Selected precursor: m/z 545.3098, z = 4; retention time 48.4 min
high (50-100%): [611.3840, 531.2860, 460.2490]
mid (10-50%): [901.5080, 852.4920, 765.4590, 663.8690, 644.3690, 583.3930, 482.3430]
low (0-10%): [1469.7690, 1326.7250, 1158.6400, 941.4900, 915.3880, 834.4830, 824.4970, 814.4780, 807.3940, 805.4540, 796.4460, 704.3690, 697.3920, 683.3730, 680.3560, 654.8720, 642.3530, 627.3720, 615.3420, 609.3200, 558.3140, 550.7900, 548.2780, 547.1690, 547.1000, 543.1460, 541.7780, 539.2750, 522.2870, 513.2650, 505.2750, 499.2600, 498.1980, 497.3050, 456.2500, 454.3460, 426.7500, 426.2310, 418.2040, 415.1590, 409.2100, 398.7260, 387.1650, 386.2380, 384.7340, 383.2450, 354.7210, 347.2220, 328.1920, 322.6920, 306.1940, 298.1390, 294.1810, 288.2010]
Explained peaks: {"288.20": "y2", "298.14": "int PAE", "306.19": "b5++", "322.69": "y6++", "354.72": "b6++", "386.24": "int KSGL", "426.23": "int PAEK", "426.75": "b8++", "454.35": "a4", "460.25": "y4", "482.34": "b4", "513.27": "int PAEKS", "531.29": "y5", "583.39": "a5", "611.38": "b5", "615.34": "y12++", "644.37": "y6", "663.87": "y13++", "765.46": "b7", "814.48": "y8", "824.50": "a8", "834.48": "b8-H2O", "852.49": "b8", "901.51": "y9", "1158.64": "y11", "1326.73": "y13"}
Peptide matches:
1. IRLVEPGSPAEKSGLLAGDRL	firm
Precursor error: -3.1 ppm
Bonds covered: 13 of 20
Protein's organism: Camelus dromedarius
Precursor neutral mass: 2177.210 Da
Residues the ladder does not order: I1-V4, E11-K12, G14-L15, G18-D19, R20-L21

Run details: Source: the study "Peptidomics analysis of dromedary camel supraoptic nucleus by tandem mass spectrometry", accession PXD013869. Organism of origin: Camelus dromedarius. Experimental condition: run type: fraction series; material: supraoptic nucleus; setting: winter; extract: aqueous 2,5-dihydroxybenzoic acid extract, C18 HPLC fraction. Undigested sample; no protease applied. Instrument | impact HD.